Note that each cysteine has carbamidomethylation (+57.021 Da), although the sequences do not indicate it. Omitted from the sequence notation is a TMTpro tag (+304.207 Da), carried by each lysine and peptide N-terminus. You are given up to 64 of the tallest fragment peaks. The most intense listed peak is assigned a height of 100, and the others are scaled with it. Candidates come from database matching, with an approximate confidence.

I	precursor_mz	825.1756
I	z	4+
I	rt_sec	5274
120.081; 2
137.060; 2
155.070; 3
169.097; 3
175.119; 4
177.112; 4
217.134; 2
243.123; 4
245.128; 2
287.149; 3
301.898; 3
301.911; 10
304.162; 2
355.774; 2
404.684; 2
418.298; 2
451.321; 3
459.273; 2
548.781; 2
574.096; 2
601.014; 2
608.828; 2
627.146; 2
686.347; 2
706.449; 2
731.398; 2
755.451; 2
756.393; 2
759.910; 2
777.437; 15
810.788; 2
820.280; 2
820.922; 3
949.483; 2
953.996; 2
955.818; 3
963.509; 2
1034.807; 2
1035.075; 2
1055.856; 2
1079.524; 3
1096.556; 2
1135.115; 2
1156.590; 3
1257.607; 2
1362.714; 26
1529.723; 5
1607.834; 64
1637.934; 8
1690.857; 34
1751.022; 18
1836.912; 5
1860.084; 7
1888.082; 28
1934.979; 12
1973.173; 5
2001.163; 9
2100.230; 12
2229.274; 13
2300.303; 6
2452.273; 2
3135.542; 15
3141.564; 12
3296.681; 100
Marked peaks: immonium F 120.081; y1 175.119; y2 304.162; b5^2 459.273; y9^2 548.781; b8-18^2 608.828; b10^2 731.398; b11^2 759.910; y6 777.437; p-17^4 820.922; y8 949.483; y9-17 1079.524; y9 1096.556; b9 1362.714; y14 1607.834; b13 1690.857; y17 1836.912; b15 1934.979
Likeliest peptide: EVRVEESTQVGGDPFPAVFGDFLGRER (0.90)
Theoretical neutral mass: 3296.6750 Da
Mass error: -0.5 ppm
Explained intensity: 36%
Neutral mass: 3296.673 Da
Order not shown by the fragments: E1-E5, E6-Q9, G12-D13, P14-F15, P16-V18, G20-D21, F22-R25

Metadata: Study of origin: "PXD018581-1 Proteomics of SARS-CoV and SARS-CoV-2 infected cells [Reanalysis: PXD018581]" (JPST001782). Sample conditions: organism: Homo sapiens; strain: H1299; material: cells. Digested with trypsin. MS instrument: Q Exactive HF-X.